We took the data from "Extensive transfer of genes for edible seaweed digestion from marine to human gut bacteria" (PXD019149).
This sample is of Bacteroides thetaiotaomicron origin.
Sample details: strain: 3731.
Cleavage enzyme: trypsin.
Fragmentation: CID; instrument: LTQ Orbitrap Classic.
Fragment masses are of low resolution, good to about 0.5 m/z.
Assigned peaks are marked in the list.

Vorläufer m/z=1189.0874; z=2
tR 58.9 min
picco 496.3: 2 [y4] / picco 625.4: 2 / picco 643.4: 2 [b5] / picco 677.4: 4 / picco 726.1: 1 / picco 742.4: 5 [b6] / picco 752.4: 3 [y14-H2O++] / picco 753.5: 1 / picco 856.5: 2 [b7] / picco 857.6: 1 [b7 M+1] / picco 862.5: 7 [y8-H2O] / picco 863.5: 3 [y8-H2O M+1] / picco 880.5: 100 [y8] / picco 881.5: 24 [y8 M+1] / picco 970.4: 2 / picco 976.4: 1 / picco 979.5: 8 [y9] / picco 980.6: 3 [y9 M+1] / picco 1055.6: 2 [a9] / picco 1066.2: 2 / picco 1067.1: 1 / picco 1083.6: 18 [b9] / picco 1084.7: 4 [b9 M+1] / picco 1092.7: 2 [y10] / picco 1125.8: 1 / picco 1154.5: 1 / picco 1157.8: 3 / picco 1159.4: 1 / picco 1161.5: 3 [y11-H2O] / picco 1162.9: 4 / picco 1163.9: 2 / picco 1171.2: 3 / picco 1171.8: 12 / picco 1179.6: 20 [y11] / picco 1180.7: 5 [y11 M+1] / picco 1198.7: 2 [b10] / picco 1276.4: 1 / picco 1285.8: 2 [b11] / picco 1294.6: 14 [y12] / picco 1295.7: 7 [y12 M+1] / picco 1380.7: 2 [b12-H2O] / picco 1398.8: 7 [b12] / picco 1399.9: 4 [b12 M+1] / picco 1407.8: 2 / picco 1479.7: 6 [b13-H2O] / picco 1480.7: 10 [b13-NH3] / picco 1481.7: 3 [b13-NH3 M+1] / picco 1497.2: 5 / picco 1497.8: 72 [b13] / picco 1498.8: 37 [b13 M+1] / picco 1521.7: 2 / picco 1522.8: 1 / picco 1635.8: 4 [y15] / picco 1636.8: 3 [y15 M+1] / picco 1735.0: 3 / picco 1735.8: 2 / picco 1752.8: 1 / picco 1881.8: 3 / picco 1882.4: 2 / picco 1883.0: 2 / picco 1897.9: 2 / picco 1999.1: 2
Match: HLQTYVNNLN[Deamidated]SLVPGTEYEGK
Reliability: very strong
PTMs: deamidation on N10 | Molecular formula: C105H161N27O36 | Mass error: +0.2 ppm | Matched intensity: 85% | Backbone bonds with an ion: 9 of 20 | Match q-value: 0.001 | Residues the ladder does not order: H1-Y5, N8-L9, P14-E17, Y18-K21